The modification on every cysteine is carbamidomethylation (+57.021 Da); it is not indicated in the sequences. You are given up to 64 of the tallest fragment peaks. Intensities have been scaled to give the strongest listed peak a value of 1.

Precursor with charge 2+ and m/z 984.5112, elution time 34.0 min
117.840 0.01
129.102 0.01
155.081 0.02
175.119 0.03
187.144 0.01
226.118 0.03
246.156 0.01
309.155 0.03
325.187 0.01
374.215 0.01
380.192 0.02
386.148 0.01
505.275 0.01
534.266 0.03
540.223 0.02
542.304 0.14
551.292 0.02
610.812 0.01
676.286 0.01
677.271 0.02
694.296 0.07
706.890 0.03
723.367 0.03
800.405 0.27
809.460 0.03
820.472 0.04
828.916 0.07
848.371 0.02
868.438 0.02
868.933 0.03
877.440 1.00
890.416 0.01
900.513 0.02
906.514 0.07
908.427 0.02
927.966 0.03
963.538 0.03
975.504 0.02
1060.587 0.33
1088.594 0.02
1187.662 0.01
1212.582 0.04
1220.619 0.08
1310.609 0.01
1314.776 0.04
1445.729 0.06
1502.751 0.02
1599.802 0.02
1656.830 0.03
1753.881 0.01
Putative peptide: LTPGPGPQCPGPPGLPAQAR - high, 99%
Calculated mass: 1967.0047 Da
Explained intensity: 87%
Cleavages seen: 15 of 19
Protein: Myosin light chain kinase 3 (MYLK3, Q32MK0)
Precursor neutral mass: 1967.008 Da
Order not shown by the fragments: P7-Q8, P13-L15, P16-A17
Labelled peaks: 175.119 = y1, 246.156 = y2, 374.215 = y3, 542.304 = y5, 809.460 = y8, 906.514 = y9, 963.538 = y10, 1060.587 = y11, 1220.619 = y12, 610.812 = y12²⁺, 1445.729 = y14, 723.367 = y14²⁺, 1502.751 = y15, 1599.802 = y16, 800.405 = y16²⁺, 1656.830 = y17, 828.916 = y17²⁺, 1753.881 = y18, 877.440 = y18²⁺, 927.966 = y19²⁺, 908.427 = b9, 868.933 = y18-NH3²⁺, 505.275 = b6-H2O, 890.416 = b9-H2O, 187.144 = a2, 975.504 = precursor-H2O²⁺, 155.081 = PG internal, 226.118 = PQ internal, 309.155 = PGPG internal, 380.192 = PGPQ internal, 386.148 = PQC internal, 534.266 = PGPGPQ internal, 540.223 = PGPQC internal

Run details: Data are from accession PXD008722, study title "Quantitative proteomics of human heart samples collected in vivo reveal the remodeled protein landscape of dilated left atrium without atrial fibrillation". Sample: Homo sapiens. Conditions of this sample: material: right atrium biopsy; clinical group: mitral valve regurgitation; fraction: 7. Proteins were subjected to digestion with trypsin. The instrument in this experiment was Q Exactive; ions were fragmented by HCD.